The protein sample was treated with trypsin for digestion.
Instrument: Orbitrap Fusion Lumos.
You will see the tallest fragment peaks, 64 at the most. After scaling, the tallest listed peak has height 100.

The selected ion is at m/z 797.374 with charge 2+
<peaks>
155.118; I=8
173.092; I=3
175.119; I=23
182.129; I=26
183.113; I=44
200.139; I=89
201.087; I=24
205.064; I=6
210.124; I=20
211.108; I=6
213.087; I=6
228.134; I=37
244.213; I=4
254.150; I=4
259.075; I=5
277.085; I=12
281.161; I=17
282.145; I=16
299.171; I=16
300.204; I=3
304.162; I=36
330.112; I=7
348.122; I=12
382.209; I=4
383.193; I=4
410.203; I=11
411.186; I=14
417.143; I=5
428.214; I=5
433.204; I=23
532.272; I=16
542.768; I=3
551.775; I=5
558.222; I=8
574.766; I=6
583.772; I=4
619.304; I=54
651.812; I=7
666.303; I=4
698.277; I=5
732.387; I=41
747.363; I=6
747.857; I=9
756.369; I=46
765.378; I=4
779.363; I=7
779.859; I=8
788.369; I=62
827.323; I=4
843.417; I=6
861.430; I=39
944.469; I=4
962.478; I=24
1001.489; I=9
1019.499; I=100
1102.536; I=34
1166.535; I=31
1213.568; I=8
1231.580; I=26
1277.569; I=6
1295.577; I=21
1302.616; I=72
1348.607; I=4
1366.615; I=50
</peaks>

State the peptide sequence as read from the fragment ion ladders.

The precursor ion at m/z 797.374 carries charge 2+, so its neutral mass is 1592.733 Da.

y ions: C-terminus first, starting mass water plus a proton (19.018):
y1 175.119: +156.101 = R
y2 304.162: +129.043 = E
y3 433.204: +129.042 = E
y4 532.272: +99.068 = V
y5 619.304: +87.032 = S
y6 732.387: +113.083 = L/I
y7 861.430: +129.043 = E
y8 962.478: +101.048 = T
y9 1019.499: +57.021 = G
y10 1166.535: +147.036 = M(+15.99)
y11 1295.577: +129.042 = E
y12 1366.615: +71.038 = A
Delta (MH+ - last y): 227.13 = tentatively A + R, or L/I + N, or Q + V, order unknown

b-ion ladder, read starting at the N-terminus, from a single proton (1.007):
b2 228.134: +227.127 = tentatively A + R, or L/I + N, or Q + V, order unknown
b3 299.171: +71.037 = A
b4 428.214: +129.043 = E

Together the steps give [227.127]AEM[Oxidation]GTELSVEER, with each open stretch written as its mass. Read L as L or I.

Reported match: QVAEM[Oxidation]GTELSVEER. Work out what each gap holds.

The gap of 227.127 is QV, calculated 227.127.
The peptide's calculated mass is 1592.735 Da.

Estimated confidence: near certain, 99%
Peaks accounted for: internal AE-CO (173.092); y1 (175.119); a2 (200.139); internal AE (201.087); internal M[Oxidation]G (205.064); b2-H2O (210.124); b2-NH3 (211.108); b2 (228.134); internal EM[Oxidation]-H2O (259.075); internal EM[Oxidation] (277.085); b3-H2O (281.161); b3-NH3 (282.145); b3 (299.171); y2 (304.162); internal AEM[Oxidation]-H2O (330.112); internal AEM[Oxidation] (348.122); b4-H2O (410.203); b4-NH3 (411.186); b4 (428.214); y3 (433.204); y4 (532.272); y10-CH4SO^2 (551.775); b5-NH3 (558.222); y10-H2O^2 (574.766); y10^2 (583.772); y5 (619.304); y6 (732.387); parent-CH4SO^2 (765.378); parent-H2O^2 (788.369); y7-H2O (843.417); y7 (861.430); y8-H2O (944.469); y8 (962.478); y9-H2O (1001.489); y9 (1019.499); y10-CH4SO (1102.536); y10 (1166.535); y11-CH4SO (1231.580); y11-H2O (1277.569); y11 (1295.577); y12-CH4SO (1302.616); y12-H2O (1348.607); y12 (1366.615)